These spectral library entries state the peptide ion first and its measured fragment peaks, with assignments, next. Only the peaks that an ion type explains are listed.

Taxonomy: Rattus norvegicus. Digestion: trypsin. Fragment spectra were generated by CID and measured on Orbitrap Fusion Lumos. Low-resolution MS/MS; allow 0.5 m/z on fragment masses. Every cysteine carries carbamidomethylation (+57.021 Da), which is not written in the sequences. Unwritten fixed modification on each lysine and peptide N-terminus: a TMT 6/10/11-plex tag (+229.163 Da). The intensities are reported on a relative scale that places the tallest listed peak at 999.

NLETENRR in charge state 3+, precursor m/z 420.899
175.13 [116] = y1
223.20 [510] = y3^2
338.31 [999] = y5^2
344.23 [108] = b1 or b4^2
402.95 [246] = y6^2
415.07 [383] = precursor-H2O^3
428.17 [59] = y3-NH3
457.21 [228] = b2
458.24 [41] = b2+i
543.94 [261] = b7^2
557.24 [52] = y4-NH3
586.29 [501] = b3
587.27 [97] = b3+i
658.24 [77] = y5-NH3
816.37 [158] = b5
817.35 [47] = b5+i
Estimated probability: 99%